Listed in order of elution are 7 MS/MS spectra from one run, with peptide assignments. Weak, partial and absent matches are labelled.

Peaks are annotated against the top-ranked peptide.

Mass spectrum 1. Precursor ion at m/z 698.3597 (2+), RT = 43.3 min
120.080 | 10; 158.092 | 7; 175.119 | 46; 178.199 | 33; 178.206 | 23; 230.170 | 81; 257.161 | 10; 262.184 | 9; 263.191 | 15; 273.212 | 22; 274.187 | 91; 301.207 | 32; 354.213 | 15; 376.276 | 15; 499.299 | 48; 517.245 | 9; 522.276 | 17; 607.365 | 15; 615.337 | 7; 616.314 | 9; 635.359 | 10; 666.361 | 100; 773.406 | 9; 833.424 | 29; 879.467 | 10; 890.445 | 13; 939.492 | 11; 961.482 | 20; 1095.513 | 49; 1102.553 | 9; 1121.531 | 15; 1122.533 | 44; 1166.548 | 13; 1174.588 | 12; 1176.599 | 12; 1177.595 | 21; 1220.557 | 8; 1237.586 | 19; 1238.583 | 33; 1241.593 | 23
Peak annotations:
120.080 imm F
158.092 y(1)-NH3
175.119 y(1)
230.170 cleaved tag
257.161 y(2)-NH3
273.212 a(1)
274.187 y(2)
301.207 b(1)
1121.531 b(9)
1122.533 b(9) 13C
Candidates, best first:
  [+229.1629]-APSEASFSDVR as its M+1 isotope, probability 55%
  [+229.1629]-YEIM[+15.9949]DGAPVR, probability 15%
  another sequence or form, probability 30%

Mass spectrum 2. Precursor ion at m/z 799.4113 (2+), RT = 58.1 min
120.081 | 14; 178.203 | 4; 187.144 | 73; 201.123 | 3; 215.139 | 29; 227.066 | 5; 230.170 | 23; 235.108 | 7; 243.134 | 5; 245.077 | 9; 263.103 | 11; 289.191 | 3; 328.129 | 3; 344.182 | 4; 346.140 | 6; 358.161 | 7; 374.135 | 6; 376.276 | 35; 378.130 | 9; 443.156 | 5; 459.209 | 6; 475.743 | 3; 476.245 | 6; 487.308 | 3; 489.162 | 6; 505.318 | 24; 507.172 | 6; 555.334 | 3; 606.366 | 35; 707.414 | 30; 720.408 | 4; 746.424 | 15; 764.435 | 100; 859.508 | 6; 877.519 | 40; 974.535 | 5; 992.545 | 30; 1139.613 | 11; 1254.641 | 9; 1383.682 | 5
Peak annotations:
120.081 imm F
187.144 a(2)
215.139 b(2)
227.066 ED-H2O internal
230.170 cleaved tag
235.108 DF-CO internal
243.134 LE internal
245.077 ED internal
263.103 DF internal
344.182 b(3)
358.161 LED internal
376.276 y(1)
378.130 DFD internal
459.209 b(4)
487.308 y(2)-H2O
505.318 y(2)
507.172 EDFD internal
606.366 y(3)
707.414 y(4)
746.424 y(5)-H2O
764.435 y(5)
859.508 y(6)-H2O
877.519 y(6)
974.535 y(7)-H2O
992.545 y(7)
1139.613 y(8)
1254.641 y(9)
1383.682 y(10)
Candidates, best first:
  TLEDFDLGTTEK[+229.1629], probability 99%

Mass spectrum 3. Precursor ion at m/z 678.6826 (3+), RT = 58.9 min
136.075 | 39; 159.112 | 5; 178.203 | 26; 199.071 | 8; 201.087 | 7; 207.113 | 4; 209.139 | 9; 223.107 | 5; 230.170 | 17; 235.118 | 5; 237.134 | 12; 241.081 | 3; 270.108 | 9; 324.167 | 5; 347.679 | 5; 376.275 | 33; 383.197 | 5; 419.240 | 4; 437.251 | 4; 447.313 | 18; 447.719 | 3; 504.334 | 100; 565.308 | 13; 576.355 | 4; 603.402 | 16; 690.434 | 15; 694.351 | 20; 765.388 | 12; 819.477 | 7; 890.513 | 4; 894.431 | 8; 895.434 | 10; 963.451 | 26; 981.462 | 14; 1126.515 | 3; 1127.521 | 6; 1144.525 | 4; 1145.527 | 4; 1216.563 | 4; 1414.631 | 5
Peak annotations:
136.075 imm Y
201.087 EA internal
209.139 a(2)
230.170 cleaved tag
237.134 b(2)
324.167 b(3)
347.679 b(6) 2+
376.275 y(1)
383.197 b(7) 2+
419.240 b(4)-H2O
437.251 b(4)
447.313 y(2)
447.719 b(8) 2+
504.334 y(3)
565.308 b(5)
603.402 y(4)
690.434 y(5)
694.351 b(6)
765.388 b(7)
819.477 y(6)
890.513 y(7)
894.431 b(8)
963.451 b(9)-H2O
981.462 b(9)
1126.515 b(10)-H2O
1144.525 b(10)
1145.527 b(10) 13C
Candidates, best first:
  HVSIQEAESYAESVGAK[+229.1629], probability 99%

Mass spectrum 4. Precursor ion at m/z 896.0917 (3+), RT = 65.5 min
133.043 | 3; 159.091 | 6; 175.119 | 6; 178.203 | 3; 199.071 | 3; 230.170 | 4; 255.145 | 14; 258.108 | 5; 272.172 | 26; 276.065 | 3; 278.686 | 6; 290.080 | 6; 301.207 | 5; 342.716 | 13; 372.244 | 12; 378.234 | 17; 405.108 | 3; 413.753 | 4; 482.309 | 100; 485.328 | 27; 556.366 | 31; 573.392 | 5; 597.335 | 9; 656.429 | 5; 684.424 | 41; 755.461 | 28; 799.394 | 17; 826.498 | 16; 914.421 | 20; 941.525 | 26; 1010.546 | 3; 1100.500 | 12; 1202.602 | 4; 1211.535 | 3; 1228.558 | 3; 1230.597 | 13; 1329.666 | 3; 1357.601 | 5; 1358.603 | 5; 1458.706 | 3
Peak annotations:
133.043 imm C(cam)
159.091 imm W
175.119 y(1)
230.170 cleaved tag
255.145 y(2)-NH3
258.108 EQ internal
272.172 y(2)
276.065 DC[+57.0215] internal
290.080 C[+57.0215]E internal
301.207 b(1)
372.244 b(2)
405.108 DC[+57.0215]E internal
482.309 y(4)
485.328 b(3)
556.366 b(4)
597.335 y(5)
656.429 a(5)
684.424 b(5)
755.461 b(6)
799.394 y(7)
826.498 b(7)
914.421 y(8)
941.525 b(8)
1100.500 y(9)
1202.602 a(10)
1211.535 y(10)-NH3
1228.558 y(10)
1230.597 b(10)
1329.666 b(11)
1357.601 y(11)
1358.603 y(11) 13C
1458.706 b(12)
Candidates, best first:
  [+229.1629]-AALAQAADC[+57.0215]EVEQWN[+0.9840]SDDPIPR, probability 99%

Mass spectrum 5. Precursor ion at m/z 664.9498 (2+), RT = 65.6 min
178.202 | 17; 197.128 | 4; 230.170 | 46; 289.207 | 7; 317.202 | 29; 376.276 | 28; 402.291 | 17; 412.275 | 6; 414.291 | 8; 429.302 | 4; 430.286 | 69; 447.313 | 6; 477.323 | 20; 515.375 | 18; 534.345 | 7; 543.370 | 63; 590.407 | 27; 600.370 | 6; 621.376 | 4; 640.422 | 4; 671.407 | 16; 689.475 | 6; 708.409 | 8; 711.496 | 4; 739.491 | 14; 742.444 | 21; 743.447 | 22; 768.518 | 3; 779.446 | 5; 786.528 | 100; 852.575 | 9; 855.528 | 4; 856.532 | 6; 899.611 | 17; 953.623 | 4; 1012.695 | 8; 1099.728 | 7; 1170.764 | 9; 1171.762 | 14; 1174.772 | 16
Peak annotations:
197.128 PV internal
230.170 cleaved tag
289.207 a(1)
317.202 b(1)
376.276 y(1)
402.291 a(2)
412.275 b(2)-H2O
430.286 b(2)
477.323 y(2)
515.375 a(3)
543.370 b(3)
590.407 y(3)
640.422 b(4)
689.475 y(4)
711.496 a(5)
739.491 b(5)
768.518 y(5)-H2O
786.528 y(5)
852.575 b(6)
899.611 y(6)
953.623 b(7)
1012.695 y(7)
Candidates, best first:
  [+229.1629]-SLLPVLTK[+229.1629], probability 99%

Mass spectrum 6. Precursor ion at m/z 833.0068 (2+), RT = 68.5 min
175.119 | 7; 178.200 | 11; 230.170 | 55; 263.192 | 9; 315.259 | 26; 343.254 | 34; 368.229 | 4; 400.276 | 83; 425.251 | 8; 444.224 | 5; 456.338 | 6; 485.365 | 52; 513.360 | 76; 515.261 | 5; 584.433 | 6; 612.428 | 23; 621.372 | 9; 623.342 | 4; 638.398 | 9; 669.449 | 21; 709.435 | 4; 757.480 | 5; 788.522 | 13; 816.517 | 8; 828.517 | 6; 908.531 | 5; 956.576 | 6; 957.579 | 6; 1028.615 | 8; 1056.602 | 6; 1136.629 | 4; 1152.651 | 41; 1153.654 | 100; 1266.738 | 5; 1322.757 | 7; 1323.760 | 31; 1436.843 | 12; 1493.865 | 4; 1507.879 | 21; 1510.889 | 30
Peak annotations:
175.119 y(1)
230.170 cleaved tag
315.259 a(1)
343.254 b(1)
368.229 y(3)-NH3
400.276 b(2)
425.251 y(4)-NH3
444.224 PFAQ internal
485.365 a(3)
513.360 b(3)
515.261 PFAQA internal
621.372 y(6)-NH3
638.398 y(6)
709.435 y(7)
757.480 b(5)
828.517 b(6)
908.531 y(9)
956.576 b(7)
957.579 b(7) 13C
1152.651 y(11)
1322.757 y(13)
Candidates, best first:
  [+229.1629]-LGIPFAQAPVGPLR, probability 99%

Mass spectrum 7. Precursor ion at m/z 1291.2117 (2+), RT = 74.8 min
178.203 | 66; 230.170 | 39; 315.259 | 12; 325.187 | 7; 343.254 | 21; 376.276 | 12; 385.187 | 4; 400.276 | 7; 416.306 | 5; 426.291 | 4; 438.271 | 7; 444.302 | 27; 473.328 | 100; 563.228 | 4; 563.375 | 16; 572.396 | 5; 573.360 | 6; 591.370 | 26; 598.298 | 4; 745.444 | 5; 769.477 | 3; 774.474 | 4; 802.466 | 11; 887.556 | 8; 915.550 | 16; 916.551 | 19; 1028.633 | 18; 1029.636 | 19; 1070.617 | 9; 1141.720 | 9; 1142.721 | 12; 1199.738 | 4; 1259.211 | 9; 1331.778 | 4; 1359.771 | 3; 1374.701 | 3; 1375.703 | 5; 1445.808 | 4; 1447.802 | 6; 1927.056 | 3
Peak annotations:
230.170 cleaved tag
315.259 a(1)
325.187 PGGL internal
343.254 b(1)
376.276 y(1)
416.306 a(2)
426.291 b(2)-H2O
438.271 PGGLL internal
444.302 b(2)
473.328 y(2)
563.228 PGFM[+15.9949]N internal
563.375 a(3)
572.396 y(3)
573.360 b(3)-H2O
591.370 b(3)
745.444 b(5)
769.477 y(5)-CH4SO
774.474 a(6)
802.466 b(6)
887.556 a(7)
915.550 b(7)
916.551 b(7) 13C
1028.633 b(8)
1029.636 b(8) 13C
1070.617 y(8)-CH4SO
1141.720 b(9)
1142.721 b(9) 13C
1374.701 y(11)-CH4SO
1375.703 y(11)-CH4SO 13C
1445.808 b(12)
Candidates, best first:
  [+229.1629]-LTFPGGLLIGC[+57.0215]SPGFM[+15.9949]NVPK[+229.1629] as its M+2 isotope, probability 75%
  [+229.1629]-LTFPGGLLIGC[+57.0215]SP[+15.9949]GFMNVPK[+229.1629] as its M+2 isotope, probability 25%

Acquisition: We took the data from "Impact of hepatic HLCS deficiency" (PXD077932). Organism: Mus musculus. Digestion was done with trypsin. Fragmentation by HCD; spectra measured on Orbitrap Fusion Lumos.